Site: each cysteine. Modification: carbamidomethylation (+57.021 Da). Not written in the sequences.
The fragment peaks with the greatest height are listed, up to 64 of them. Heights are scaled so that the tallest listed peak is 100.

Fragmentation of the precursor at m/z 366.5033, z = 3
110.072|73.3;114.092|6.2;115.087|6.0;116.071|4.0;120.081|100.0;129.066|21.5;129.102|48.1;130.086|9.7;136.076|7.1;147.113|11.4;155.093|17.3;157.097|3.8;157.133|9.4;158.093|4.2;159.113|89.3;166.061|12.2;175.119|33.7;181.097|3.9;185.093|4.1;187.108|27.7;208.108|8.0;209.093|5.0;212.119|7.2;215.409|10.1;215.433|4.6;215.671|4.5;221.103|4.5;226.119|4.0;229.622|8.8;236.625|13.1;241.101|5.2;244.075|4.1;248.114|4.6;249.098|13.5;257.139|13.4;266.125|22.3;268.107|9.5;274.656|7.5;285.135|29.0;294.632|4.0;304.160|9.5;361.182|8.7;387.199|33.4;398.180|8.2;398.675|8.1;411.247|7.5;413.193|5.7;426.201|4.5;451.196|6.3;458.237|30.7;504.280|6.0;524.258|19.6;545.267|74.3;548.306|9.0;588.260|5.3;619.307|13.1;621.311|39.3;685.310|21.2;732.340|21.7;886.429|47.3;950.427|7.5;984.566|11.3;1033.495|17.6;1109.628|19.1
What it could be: {"FHQPHM[Oxidation]ER": 0.99}
Molecular formula: C47H68N16O13S
Monoisotopic mass: 1096.4872 Da
Precursor mass error: +0.7 ppm
Species: Mus musculus
Order taken from the database: none
Peak annotations: immonium H = 110.07, immonium F = 120.08, y1-NH3 = 158.09, y1 = 175.12, a2 = 257.14, b2 = 285.14, y4^2 = 294.63, y2 = 304.16, y3-CH4SO = 387.20, y6-H2O^2 = 398.18, y6-NH3^2 = 398.68, b3 = 413.19, y3 = 451.20, y4-CH4SO = 524.26, y4 = 588.26, y5-CH4SO = 621.31, y5 = 685.31, y7-CH4SO = 886.43, y7 = 950.43

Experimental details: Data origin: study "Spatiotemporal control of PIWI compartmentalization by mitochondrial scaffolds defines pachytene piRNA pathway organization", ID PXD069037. Sample origin: Mus musculus. Recorded for this sample: material: testis; genotype: wild type; time: adult; extract: immunoprecipitate. The sample was digested using trypsin. MS/MS acquired on Q Exactive. The peak lists were processed by MaxQuant, which moves fragments of known charge to their 1+ m/z.